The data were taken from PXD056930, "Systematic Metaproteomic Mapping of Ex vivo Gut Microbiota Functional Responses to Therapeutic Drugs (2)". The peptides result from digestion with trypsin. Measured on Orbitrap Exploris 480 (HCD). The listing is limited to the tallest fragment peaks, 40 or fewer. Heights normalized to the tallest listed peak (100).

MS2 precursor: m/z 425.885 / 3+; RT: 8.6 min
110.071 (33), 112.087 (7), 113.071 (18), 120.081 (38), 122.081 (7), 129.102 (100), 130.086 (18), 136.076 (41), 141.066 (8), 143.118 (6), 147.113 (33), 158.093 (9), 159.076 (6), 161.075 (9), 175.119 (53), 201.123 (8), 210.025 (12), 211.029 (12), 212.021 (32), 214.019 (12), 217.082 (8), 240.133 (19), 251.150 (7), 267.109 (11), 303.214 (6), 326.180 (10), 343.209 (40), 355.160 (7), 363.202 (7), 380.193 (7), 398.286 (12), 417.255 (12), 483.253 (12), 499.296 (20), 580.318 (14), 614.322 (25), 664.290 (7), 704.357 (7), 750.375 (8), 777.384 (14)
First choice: HELASSAYNKR 99%
Chemical formula: C54H86N18O18; Theoretical neutral mass: 1274.6367 Da; Intensity explained: 29%; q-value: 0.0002; Residues the ladder does not order: H1-E2, A4-S6
Marked peaks:
  175.12 y1 +R
  303.21 y2 +K
  417.26 y3 +N
  580.32 y4 +Y
  326.18 y5(2+) +A
  267.11 b2 +HE
  380.19 b3 +L
  158.09 y1-NH3
  110.07 imm. H
  112.09 imm. R-NH3
  136.08 imm. Y